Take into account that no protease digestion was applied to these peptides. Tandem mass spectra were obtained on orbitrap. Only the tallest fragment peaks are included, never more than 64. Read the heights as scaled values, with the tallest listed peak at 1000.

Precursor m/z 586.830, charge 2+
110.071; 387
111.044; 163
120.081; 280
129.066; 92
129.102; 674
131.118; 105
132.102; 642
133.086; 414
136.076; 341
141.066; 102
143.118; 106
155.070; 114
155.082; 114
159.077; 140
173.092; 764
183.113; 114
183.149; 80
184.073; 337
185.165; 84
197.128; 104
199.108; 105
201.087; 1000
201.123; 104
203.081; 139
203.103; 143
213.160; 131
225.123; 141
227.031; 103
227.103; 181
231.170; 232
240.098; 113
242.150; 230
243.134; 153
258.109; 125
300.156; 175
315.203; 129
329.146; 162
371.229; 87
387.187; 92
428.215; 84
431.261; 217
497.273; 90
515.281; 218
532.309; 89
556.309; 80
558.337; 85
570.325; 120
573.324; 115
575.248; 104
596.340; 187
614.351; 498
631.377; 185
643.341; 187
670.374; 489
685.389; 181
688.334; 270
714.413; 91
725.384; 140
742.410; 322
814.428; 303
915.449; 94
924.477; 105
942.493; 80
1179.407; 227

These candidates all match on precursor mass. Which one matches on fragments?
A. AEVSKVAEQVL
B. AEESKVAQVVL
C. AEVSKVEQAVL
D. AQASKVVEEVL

Best fit: A
Matching b and y ions: 10 for A, 4 for B, 8 for C and 3 for D.

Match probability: 99%
Explained peaks: 201.09 is b2 | 173.09 is a2 | 132.10 is y1 | 614.35 is b6 | 814.43 is b8 | 231.17 is y2 | 515.28 is b5 | 596.34 is b6-H2O | 685.39 is b7 | 300.16 is b3 | 329.15 is internal-AEQ | 213.16 is y2-H2O | 315.20 is internal-VSK | 924.48 is b9-H2O | 387.19 is b4 | 497.27 is b5-H2O | 428.22 is internal-VAEQ | 942.49 is b9